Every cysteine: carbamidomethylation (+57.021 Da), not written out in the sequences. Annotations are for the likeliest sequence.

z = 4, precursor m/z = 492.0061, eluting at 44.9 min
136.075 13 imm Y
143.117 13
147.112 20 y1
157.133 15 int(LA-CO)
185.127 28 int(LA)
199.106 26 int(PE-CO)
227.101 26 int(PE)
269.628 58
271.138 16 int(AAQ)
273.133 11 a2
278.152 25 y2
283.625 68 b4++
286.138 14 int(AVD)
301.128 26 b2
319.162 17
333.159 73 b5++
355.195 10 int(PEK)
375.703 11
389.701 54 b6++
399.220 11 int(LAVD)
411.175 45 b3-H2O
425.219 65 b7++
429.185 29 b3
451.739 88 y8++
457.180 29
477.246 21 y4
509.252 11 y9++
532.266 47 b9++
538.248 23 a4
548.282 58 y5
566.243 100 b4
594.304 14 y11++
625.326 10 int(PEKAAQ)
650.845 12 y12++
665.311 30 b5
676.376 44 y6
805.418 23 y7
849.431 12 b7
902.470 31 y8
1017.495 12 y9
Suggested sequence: HYQHVLAVDPEKAAQMK
Confidence: 0.99
PTMs: none
Calculated mass: 1963.9938 Da
Precursor mass error: +0.8 ppm
Intensity explained: 90%
Cleavages seen: 14 of 16
Protein match: Amyloid beta precursor like protein 2 (APLP2, Q06481)
Observed mass: 1963.995 Da
Order not shown by the fragments: H1-Y2, A14-Q15

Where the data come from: The sample was prepared from Homo sapiens. Sample details: strain: MDA-MB-231; material: conditioned medium (secretome); method: SILAC, Q Exactive. Cleavage enzyme: trypsin. Frag. method: HCD.